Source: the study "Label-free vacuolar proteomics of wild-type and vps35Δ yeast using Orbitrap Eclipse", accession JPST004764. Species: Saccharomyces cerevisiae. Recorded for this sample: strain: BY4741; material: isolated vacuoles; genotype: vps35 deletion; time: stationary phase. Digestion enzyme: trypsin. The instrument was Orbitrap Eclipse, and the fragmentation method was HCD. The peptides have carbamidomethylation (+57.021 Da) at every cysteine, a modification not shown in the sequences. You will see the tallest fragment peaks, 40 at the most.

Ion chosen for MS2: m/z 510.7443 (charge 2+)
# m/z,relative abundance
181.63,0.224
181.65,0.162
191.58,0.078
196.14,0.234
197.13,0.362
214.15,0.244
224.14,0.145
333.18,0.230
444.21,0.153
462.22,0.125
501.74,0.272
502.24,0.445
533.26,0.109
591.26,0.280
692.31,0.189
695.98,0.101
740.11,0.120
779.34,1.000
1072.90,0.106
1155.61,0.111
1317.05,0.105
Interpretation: QISTEEGEK (confidence 0.99)
Chemical formula: C41H69N11O19 | Calculated mass: 1019.4771 Da | Error: -3.0 ppm | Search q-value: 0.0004 | Source protein: GTP-binding protein YPT6 (YPT6, Q99260) | Residues: 133-141 | Taxon: Saccharomyces cerevisiae | Measured neutral mass: 1019.474 Da | Order taken from the database: Q1-I2, G7-K9
Ion assignments: 779.34 -> y7, 591.26 -> y5, 501.74 -> precursor-H2O^2+, 214.15 -> a2, 333.18 -> y3, 692.31 -> y6, 444.21 -> y4-H2O, 224.14 -> b2-H2O, 462.22 -> y4